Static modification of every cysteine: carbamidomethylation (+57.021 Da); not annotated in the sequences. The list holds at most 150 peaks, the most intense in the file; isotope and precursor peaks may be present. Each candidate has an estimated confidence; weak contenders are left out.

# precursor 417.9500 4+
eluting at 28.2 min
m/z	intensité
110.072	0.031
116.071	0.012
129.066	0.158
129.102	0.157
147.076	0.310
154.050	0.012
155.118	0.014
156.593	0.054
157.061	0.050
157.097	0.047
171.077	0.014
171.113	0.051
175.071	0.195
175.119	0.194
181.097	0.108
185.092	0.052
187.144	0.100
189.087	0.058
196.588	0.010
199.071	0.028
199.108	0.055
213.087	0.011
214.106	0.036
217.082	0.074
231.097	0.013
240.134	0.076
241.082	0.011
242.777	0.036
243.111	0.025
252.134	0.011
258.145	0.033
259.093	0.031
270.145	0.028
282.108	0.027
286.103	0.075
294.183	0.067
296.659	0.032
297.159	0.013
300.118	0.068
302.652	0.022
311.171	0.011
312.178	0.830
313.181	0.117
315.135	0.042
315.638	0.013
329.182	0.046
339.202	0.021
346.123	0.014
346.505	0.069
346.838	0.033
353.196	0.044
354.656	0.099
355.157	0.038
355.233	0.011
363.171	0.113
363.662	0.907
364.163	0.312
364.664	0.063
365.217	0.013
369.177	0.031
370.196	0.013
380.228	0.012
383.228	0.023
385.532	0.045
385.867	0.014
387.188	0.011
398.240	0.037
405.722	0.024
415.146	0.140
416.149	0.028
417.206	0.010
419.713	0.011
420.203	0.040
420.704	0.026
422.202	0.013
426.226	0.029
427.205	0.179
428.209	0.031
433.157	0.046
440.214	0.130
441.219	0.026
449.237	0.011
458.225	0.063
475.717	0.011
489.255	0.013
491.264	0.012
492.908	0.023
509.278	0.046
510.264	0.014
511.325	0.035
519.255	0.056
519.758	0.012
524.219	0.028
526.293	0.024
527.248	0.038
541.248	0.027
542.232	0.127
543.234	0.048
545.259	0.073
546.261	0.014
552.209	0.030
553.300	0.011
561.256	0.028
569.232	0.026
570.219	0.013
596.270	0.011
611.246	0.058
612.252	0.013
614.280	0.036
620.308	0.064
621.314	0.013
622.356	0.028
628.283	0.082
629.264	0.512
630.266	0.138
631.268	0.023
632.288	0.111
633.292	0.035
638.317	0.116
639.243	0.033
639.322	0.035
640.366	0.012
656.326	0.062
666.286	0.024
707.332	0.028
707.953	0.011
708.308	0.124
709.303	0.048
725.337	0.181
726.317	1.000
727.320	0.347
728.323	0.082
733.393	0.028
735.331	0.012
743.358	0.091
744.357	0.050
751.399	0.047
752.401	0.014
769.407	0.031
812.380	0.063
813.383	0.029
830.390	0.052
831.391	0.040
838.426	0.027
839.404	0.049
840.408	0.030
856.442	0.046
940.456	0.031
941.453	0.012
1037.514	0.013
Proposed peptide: SSEEKAPTLPSDN[+0.9840]HR (99%)
Mods: deamidation on N13 | Elemental formula: C68H109N21O28 | Theoretical neutral mass: 1667.7751 Da | Precursor error: -2.5 ppm | Bonds covered: 12 of 14 | Organism: Homo sapiens | Precursor neutral mass: 1667.771 Da
Ions assigned:
| m/z | ion |
|---|---|
| 110.07 | imm(H) |
| 147.08 | a2 |
| 156.59 | y2^2 |
| 157.06 | b2-18 |
| 157.10 | internal PS-28 |
| 171.11 | internal PT-28 |
| 175.07 | b2 |
| 175.12 | y1 |
| 181.10 | internal PT-18 |
| 185.09 | internal PS |
| 189.09 | internal SE-28 |
| 199.07 | internal SE-18 |
| 199.11 | internal PT |
| 214.11 | y3^2 |
| 217.08 | internal SE |
| 231.10 | internal EE-28 |
| 240.13 | internal EK-18 |
| 241.08 | internal EE-18 |
| 242.78 | y6^3 |
| 243.11 | y6^3 13C |
| 252.13 | internal APT-18 |
| 258.15 | internal EK |
| 259.09 | internal EE |
| 270.15 | internal APT |
| 282.11 | internal PSD-18 |
| 286.10 | b3-18 |
| 300.12 | internal PSD |
| 311.17 | internal EKA-18 |
| 312.18 | y2 |
| 313.18 | y2 13C |
| 315.14 | y5^2 |
| 315.64 | y5^2 13C |
| 329.18 | internal EKA |
| 346.12 | internal SEE |
| 346.51 | y9^3 |
| 346.84 | y9^3 13C |
| 354.66 | y6-18^2 |
| 355.16 | y6-18^2 13C |
| 363.66 | y6^2 |
| 364.16 | y6^2 13C |
| 364.66 | y6^2 13C2 |
| 369.18 | internal EEK-18 |
| 383.23 | internal APTL |
| 387.19 | internal EEK |
| 398.24 | internal KAPT |
| 415.15 | b4-18 |
| 416.15 | b4-18 13C |
| 420.20 | y7^2 |
| 420.70 | y7^2 13C |
| 427.21 | y3 |
| 428.21 | y3 13C |
| 433.16 | b4 |
| 458.23 | internal EEKA |
| 519.26 | y9^2 |
| 519.76 | y9^2 13C |
| 524.22 | y4-18 |
| 542.23 | y4 |
| 543.23 | y4 13C |
| 552.21 | internal PSDN[+0.9840]H |
| 561.26 | b5 |
| 614.28 | b6-18 |
| 629.26 | y5 |
| 630.27 | y5 13C |
| 631.27 | y5 13C2 |
| 632.29 | b6 |
| 633.29 | b6 13C |
| 708.31 | y6-18 |
| 726.32 | y6 |
| 727.32 | y6 13C |
| 728.32 | y6 13C2 |
| 812.38 | b8-18 |
| 813.38 | b8-18 13C |
| 830.39 | b8 |
| 831.39 | b8 13C |
| 839.40 | y7 |
| 840.41 | y7 13C |
| 940.46 | y8 |
| 941.45 | y8 13C |

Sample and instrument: Species sampled: Homo sapiens. Proteins were subjected to digestion with trypsin. Spectra were acquired by HCD fragmentation.